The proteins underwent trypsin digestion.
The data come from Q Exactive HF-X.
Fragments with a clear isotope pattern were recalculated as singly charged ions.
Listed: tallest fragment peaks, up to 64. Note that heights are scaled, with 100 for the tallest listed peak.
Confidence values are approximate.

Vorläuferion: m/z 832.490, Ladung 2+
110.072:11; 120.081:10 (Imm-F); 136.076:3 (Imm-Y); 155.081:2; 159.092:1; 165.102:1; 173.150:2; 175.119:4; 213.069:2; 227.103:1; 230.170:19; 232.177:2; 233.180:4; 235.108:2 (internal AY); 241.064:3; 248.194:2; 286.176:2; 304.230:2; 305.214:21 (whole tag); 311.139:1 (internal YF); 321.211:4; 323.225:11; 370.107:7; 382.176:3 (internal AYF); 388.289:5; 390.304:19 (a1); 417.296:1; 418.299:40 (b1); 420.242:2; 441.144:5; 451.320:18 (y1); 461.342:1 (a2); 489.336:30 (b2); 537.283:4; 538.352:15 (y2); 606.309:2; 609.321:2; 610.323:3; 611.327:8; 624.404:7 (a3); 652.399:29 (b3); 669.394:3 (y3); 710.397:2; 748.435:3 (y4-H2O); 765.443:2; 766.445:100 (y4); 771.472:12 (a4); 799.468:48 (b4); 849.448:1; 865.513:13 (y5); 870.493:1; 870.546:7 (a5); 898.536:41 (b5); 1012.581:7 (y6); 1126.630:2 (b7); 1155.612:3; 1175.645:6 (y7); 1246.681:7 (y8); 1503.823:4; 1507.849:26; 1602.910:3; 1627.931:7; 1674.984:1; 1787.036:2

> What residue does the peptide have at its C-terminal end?
Lysine, K.

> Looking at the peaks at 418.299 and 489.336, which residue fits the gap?
Here the gap is 71.037, a match for alanine (A) with its residue mass of 71.037.

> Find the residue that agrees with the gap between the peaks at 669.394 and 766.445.
The peaks are 97.051 apart, matching proline (P) with residue mass 97.053.

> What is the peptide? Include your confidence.
(tmtpro)-IAYFVPMSK(tmtpro)
Probability correct: 99%
Next best: nothing close